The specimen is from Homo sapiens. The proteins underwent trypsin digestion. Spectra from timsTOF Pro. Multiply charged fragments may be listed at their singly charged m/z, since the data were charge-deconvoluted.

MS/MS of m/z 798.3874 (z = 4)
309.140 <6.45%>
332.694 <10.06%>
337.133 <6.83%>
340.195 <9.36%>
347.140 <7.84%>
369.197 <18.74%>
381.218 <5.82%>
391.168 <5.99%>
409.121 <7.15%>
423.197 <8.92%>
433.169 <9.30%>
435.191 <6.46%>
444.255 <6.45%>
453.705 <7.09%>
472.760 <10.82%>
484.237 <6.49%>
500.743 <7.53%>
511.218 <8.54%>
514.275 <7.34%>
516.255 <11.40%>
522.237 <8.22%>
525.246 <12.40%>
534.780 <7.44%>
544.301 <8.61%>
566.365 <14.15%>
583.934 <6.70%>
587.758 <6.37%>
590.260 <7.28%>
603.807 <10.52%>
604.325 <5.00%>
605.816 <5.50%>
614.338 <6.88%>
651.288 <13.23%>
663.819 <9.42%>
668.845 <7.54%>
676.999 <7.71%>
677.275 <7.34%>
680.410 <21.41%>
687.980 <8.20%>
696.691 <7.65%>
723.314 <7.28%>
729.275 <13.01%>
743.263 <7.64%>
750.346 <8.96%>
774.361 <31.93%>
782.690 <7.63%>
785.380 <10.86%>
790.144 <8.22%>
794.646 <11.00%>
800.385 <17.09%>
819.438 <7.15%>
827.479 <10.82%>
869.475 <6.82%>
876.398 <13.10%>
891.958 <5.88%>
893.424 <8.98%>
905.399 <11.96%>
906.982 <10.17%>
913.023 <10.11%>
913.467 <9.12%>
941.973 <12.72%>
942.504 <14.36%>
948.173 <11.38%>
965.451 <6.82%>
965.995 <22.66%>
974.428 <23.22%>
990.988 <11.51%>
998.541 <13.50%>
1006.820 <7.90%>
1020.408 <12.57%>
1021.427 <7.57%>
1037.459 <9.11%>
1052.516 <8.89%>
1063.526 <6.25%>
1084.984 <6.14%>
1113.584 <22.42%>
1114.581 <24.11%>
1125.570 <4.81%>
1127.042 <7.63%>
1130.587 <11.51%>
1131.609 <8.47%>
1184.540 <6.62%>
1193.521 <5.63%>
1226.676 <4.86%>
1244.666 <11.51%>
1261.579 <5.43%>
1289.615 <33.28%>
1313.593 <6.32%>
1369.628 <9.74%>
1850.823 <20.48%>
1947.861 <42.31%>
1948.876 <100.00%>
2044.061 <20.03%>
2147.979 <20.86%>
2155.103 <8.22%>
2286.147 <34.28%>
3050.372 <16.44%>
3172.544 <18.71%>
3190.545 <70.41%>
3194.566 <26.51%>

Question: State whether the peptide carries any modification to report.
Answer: No, none.

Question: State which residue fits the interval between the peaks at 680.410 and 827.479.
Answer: The gap is 147.069, which matches phenylalanine (F), residue mass 147.068.

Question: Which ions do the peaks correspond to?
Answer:
- 340.20: b3
- 369.20: y3
- 423.20: int. PTSH
- 566.37: b5
- 583.93: y15^3+
- 680.41: b6
- 750.35: y20^3+
- 774.36: y6
- 827.48: b7
- 905.40: y7
- 942.50: b8
- 974.43: y17^2+
- 1020.41: y8
- 1130.59: b10
- 1261.58: y11
- 1369.63: y24^2+
- 1850.82: y16
- 1947.86: y17
- 2147.98: y19
- 2286.15: b21
- 3190.55: parent

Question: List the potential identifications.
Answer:
* KPNIINFDTSLPTSHTYLGADMEEFHGR, probability 0.99

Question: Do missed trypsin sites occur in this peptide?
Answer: No missed cleavages.

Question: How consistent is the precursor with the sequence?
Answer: Calculated m/z 798.3870 implies an error of +0.5 ppm.